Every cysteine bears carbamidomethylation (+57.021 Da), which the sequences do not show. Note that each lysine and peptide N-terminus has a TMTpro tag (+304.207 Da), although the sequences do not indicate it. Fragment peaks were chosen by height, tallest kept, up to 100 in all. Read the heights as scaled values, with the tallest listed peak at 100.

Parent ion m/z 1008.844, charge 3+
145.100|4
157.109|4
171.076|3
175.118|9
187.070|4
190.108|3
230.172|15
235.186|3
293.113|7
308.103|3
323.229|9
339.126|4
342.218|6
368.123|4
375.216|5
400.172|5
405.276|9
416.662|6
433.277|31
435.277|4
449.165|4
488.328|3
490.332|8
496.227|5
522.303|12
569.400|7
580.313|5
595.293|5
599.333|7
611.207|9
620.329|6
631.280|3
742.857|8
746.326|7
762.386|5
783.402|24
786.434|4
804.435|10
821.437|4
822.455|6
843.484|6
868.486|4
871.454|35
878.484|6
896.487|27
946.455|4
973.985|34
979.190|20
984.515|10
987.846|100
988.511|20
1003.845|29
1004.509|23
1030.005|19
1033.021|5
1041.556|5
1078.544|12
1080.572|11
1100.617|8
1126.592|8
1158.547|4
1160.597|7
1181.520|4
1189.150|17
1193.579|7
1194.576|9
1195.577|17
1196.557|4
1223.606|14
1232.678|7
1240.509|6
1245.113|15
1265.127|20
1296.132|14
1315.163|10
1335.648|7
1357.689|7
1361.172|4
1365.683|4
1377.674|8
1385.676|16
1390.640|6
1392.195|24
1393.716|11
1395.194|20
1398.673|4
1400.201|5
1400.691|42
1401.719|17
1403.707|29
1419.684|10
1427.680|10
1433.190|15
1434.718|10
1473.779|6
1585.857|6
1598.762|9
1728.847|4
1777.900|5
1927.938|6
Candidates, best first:
* QM(+15.99)AYENLNDKDQELGEYLAR [good, 90%]
Formula: C118[13C]14H208N30[15N]4O44S; Explained intensity: 16%; Species: Homo sapiens; Measured neutral mass: 3023.510 Da
Ion assignments:
175.118: y1+
522.303: y4+
821.437: y7+
1078.544: y9+
1193.579: y10+
984.515: y14++
1041.556: y15++
433.277: b1+
580.313: b2+
973.985: b11++
157.109: y1-H2O+
342.218: y3-NH3+
804.435: y7-NH3+
1033.021: y15-NH3++
1335.648: b9-CH4SO+
405.276: a1+
1194.576: y10+ M+1

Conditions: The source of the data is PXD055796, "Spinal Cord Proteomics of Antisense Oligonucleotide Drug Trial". Species: Homo sapiens. The sample: run type: fraction series; material: spinal cord tissue; extract: high-pH reversed-phase peptide fraction; fraction: 56. Digestion of the proteins employed trypsin. Note that the data were acquired on Orbitrap Astral with HCD fragmentation.